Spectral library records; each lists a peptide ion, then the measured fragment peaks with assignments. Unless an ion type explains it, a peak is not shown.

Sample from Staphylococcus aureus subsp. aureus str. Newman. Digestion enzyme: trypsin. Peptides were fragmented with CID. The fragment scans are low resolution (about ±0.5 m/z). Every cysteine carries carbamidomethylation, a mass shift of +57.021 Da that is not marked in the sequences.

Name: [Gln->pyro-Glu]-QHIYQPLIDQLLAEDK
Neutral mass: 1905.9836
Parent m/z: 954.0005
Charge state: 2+
# Product m/z	Height [%]	assignment
334.2	2	a3
362.1	17	b3
462.2	3	y4
497.2	6	a4
525.3	13	b4
526.3	3	b4 iso1
575.3	3	y5
625.4	2	a5
653.3	43	b5
654.4	10	b5 iso1
816.5	6	y7
817.6	2	y7 iso1
863.5	5	b7
864.7	3	b7 iso1
931.5	16	y8
932.5	5	y8 iso1
976.7	4	b8
1044.6	7	y9
1045.7	3	y9 iso1
1091.6	3	b9
1092.6	2	b9 iso1
1157.7	2	y10
1236.7	2	y11-H2O
1254.7	100	y11
1255.8	49	y11 iso1
1332.8	4	b11
1333.9	3	b11 iso1
1382.8	9	y12
1383.9	6	y12 iso1
1445.8	4	b12
1446.9	3	b12 iso1
1516.9	3	b13
1517.9	2	b13 iso1
1545.9	10	y13
1546.9	6	y13 iso1
1645.9	2	b14
END
Assignment confidence: very strong, 99%

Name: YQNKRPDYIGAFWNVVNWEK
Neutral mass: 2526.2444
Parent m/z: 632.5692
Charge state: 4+
# Product m/z	Height [%]	assignment
576.4	19	y4
577.5	4	y4 iso1
585.6	10	b14+++
609.3	10	b10-H2O++
611.7	17	y9++
618.5	100	b10++
651.5	8	b16+++
653.9	10	b11++
657.4	3	y5-H2O
675.4	63	y5
676.5	11	y5 iso1
689.6	12	b17+++
727.6	50	b12++
774.6	9	y6
794.6	14	b19+++
820.6	23	b13++
877.7	68	b14++
927.4	10	b15++
END
Assignment confidence: very strong, 99%